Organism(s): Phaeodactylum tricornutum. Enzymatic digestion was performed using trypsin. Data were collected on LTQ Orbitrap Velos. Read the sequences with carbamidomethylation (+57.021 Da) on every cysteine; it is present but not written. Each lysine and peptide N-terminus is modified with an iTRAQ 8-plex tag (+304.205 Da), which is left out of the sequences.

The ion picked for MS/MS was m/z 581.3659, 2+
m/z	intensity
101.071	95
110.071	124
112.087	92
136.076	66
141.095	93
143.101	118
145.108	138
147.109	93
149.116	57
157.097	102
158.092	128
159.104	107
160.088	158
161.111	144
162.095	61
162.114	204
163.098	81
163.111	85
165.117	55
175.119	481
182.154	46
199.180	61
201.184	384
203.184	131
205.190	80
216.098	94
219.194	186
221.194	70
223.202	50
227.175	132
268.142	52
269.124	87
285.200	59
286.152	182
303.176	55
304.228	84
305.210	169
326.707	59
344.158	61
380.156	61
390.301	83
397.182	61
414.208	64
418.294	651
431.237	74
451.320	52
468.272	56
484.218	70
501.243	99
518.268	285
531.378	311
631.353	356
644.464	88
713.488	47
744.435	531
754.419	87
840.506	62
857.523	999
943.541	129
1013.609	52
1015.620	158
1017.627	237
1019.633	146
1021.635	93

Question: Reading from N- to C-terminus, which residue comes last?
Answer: Arginine, written R.

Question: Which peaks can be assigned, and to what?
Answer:
101.071 immonium Q
112.087 immonium R-NH3
158.092 y1-NH3
175.119 y1
286.152 y2-NH3
303.176 y2
305.210 intact tag
344.158 int SQQ
390.301 a1
414.208 y3-NH3
418.294 b1
431.237 y3
501.243 y4-NH3
518.268 y4
531.378 b2
631.353 y5
644.464 b3
713.488 b4-H2O
744.435 y6

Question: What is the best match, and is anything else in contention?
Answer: {"LLLSQQR": "99%"}

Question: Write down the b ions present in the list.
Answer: b1, b2 and b3.